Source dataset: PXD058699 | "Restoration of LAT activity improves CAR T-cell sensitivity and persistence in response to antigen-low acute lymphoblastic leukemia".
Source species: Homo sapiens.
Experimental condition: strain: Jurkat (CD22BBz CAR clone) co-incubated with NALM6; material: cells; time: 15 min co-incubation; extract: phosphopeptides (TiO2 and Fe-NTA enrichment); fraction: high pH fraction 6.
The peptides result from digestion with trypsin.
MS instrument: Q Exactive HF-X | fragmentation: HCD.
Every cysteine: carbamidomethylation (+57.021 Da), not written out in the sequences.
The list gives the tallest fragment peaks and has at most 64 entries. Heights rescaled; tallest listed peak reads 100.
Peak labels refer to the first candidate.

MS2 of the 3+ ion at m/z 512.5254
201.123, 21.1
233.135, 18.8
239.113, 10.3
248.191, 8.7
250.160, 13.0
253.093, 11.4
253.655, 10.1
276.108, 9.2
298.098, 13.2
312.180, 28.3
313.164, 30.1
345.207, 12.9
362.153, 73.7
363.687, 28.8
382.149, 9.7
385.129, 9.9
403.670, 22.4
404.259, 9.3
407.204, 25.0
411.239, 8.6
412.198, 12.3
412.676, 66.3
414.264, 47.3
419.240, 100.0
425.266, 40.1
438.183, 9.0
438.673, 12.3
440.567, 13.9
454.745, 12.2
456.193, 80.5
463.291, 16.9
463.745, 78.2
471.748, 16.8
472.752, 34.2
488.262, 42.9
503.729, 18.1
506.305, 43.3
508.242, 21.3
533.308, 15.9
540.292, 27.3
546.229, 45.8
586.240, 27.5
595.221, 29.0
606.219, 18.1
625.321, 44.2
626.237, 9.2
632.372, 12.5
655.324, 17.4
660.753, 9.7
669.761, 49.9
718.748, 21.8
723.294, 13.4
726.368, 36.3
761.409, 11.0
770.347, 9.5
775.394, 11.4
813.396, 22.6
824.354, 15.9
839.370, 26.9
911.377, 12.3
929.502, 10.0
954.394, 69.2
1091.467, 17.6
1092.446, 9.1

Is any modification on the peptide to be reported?
Yes: phosphorylation on S6 and a heavy SILAC label on R12.

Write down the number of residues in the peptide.
12 residues long.

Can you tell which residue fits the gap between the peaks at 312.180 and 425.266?
The gap comes to 113.086. The residue that fits is leucine or isoleucine (L/I), residue mass 113.084.

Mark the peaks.
312.180 is y2 +MR[Label:13C(6)], 425.266 is y3 +I, 540.292 is y4 +D, 655.324 is y5 +D, 770.347 is y6 +D, 595.221 is y9^2 +HDS[Phospho], 718.748 is y11^2 +SC, 839.370 is y7-H3PO4, 954.394 is y8-H3PO4, 1091.467 is y9-H3PO4, 546.229 is y9-H3PO4^2, 669.761 is y11-H3PO4^2, 385.129 is int. SCH

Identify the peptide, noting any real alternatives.
VSCHDS[Phospho]DDDIMR[Label:13C(6)]
Estimated confidence: near certain, 99%

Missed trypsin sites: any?
No site was missed.

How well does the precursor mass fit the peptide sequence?
m/z calculated: 512.5248. Resulting error: +1.2 ppm.